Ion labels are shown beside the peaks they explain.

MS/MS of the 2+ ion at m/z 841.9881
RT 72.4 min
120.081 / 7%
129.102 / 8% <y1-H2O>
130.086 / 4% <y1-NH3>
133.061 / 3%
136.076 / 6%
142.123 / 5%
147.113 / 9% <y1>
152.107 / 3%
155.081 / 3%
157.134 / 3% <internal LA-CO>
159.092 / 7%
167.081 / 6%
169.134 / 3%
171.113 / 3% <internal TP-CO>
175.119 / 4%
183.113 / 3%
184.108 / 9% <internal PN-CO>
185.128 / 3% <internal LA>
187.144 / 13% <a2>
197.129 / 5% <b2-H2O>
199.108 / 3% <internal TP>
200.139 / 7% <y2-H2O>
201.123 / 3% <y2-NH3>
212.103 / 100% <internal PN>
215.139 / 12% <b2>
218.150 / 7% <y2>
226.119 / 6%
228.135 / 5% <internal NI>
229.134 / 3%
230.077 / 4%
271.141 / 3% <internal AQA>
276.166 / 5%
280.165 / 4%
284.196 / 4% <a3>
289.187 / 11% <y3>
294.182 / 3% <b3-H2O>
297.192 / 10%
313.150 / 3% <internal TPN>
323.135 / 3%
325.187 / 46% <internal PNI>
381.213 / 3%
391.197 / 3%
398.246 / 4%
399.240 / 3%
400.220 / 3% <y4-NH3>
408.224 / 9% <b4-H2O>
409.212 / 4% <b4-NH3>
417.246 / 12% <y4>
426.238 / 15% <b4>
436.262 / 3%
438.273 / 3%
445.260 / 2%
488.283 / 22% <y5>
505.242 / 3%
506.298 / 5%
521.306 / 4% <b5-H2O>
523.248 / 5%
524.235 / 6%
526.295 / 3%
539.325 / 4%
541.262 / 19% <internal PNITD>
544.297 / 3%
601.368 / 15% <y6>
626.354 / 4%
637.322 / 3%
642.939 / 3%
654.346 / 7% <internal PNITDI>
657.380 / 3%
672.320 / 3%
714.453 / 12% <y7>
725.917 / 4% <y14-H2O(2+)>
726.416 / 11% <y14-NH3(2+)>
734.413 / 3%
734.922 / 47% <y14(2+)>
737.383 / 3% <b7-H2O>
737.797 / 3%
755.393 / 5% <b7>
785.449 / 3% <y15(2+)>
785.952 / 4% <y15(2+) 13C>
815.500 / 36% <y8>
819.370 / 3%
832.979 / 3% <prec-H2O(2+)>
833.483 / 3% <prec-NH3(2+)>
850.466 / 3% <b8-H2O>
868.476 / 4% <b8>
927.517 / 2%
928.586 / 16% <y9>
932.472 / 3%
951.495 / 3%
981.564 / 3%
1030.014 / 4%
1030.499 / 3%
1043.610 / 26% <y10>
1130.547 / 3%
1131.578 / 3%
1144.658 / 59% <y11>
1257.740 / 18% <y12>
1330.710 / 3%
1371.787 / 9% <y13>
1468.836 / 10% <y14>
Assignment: LTPNITDITLLAQAAK (confidence 99%)
Mods: none
Formula: C75H131N19O24
Monoisotopic mass: 1681.9614 Da
Matched intensity: 78%
Cleavages seen: 15 of 15
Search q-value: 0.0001
Protein match: Dihydropyrimidine dehydrogenase [NADP(+)] (PSYICH_LOCUS12909, A0A9P0D0K9)
Protein's organism: Psylliodes chrysocephalus
Precursor neutral mass: 1681.962 Da
Order not shown by the fragments: none

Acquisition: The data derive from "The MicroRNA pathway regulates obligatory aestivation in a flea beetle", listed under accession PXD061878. The sample material stems from Psylliodes chrysocephalus. Recorded for this sample: material: whole body, adult females (pool of 4). Proteins were proteolysed with trypsin. Instrument: Q Exactive (fragmentation by HCD).